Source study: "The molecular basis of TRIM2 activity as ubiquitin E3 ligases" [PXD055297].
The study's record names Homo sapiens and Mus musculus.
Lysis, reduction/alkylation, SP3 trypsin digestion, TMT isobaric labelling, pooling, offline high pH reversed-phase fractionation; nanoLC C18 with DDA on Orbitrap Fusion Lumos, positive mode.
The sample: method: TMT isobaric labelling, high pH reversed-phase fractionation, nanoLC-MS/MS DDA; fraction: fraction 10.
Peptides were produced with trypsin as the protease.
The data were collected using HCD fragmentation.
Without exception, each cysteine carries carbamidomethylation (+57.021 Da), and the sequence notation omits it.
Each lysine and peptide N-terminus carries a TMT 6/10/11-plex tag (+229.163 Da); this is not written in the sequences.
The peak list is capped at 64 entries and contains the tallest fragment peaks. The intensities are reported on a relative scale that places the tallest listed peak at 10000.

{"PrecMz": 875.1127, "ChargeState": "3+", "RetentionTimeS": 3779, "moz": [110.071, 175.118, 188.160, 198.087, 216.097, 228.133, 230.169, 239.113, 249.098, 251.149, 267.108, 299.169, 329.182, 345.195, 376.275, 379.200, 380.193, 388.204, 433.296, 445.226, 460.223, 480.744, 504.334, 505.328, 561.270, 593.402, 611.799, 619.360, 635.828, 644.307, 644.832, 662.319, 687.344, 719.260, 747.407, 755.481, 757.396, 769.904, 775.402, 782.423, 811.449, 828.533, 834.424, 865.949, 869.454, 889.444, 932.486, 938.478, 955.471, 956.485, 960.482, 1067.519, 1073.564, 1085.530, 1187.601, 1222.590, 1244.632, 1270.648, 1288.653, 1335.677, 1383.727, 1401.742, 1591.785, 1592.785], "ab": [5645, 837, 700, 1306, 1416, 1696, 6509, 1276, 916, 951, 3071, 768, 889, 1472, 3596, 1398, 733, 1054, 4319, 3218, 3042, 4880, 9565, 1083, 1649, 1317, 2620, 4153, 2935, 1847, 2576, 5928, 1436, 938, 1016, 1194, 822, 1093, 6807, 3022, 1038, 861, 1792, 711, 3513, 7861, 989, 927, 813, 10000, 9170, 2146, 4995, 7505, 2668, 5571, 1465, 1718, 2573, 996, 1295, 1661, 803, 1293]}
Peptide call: DDTTLNALNTLHESSYDAGK
Confidence in the match: confident, 99%
Modifications: only the fixed ones
Chemical formula: C106[13C]8H181N27[15N]2O41
Mass error: -0.6 ppm
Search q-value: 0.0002
Protein: Arginine-glutamic acid dipeptide repeats protein (Rere, Q80TZ9)
Location: 359-378
Order not fixed by the main ion series: none
Identified fragments: y1 at 376.275 | y2 at 433.296 | y3 at 504.334 | y4 at 619.360 | y5 at 782.423 | y6 at 869.454 | y7 at 956.485 | y8 at 1085.530 | y9 at 1222.590 | y9^2+ at 611.799 | y10 at 1335.677 | b1 at 345.195 | b2 at 460.223 | b3 at 561.270 | b4 at 662.319 | b5 at 775.402 | b6 at 889.444 | b7 at 960.482 | b8 at 1073.564 | b9 at 1187.601 | b10 at 1288.653 | b11 at 1401.742 | b12^2+ at 769.904 | b13^2+ at 834.424 | y7-H2O at 938.478 | y8-H2O at 1067.519 | b4-H2O at 644.307 | b5-H2O at 757.396 | b10-H2O at 1270.648 | b11-H2O at 1383.727 | a5 at 747.407 | a7 at 932.486 | int. NT-H2O at 198.087 | int. NT at 216.097 | int. LN at 228.133 | int. HE-CO at 239.113 | int. HE-H2O at 249.098 | int. LH at 251.149 | int. HE at 267.108 | int. LNA at 299.169 | int. TLN at 329.182 | int. LHE at 380.193 | Imm-H at 110.071 | tag ion at 230.169